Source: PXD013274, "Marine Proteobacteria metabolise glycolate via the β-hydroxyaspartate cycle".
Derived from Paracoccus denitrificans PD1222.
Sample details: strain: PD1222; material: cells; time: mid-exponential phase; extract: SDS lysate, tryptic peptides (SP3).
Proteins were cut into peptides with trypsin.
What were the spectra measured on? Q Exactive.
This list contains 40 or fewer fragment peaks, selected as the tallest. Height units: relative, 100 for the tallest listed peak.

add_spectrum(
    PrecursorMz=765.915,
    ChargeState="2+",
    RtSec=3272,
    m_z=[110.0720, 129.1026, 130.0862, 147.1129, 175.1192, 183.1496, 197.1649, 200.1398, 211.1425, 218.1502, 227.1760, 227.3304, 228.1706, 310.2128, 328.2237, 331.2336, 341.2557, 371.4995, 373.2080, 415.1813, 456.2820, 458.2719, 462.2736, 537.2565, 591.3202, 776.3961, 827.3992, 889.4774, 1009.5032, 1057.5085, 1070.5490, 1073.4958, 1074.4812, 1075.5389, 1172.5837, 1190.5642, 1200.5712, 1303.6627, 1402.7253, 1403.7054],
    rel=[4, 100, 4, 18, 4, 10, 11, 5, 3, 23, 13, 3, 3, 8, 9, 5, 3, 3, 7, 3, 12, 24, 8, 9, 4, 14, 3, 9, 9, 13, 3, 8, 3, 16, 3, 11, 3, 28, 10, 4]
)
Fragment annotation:
y1-H2O: 129.10
y1-NH3: 130.09
y1: 147.11
y2-H2O: 200.14
b2-NH3: 211.14
y2: 218.15
b2: 228.17
y3: 331.23
b3: 341.26
int(LDGE): 415.18
b4: 456.28
y4: 462.27
y5: 591.32
y7: 776.40
y8: 889.48
y10: 1075.54
y11: 1190.56
y12: 1303.66
y13: 1402.73
Sequence: KVLDGEIGQEMLAK
Estimated confidence: secure, 99%
Other contenders: -
Mods: none
Bonds covered: 11 of 13
From protein: TRAP dicarboxylate transporter, DctP subunit (Pden_4715, A1BB82)
Location: 113-126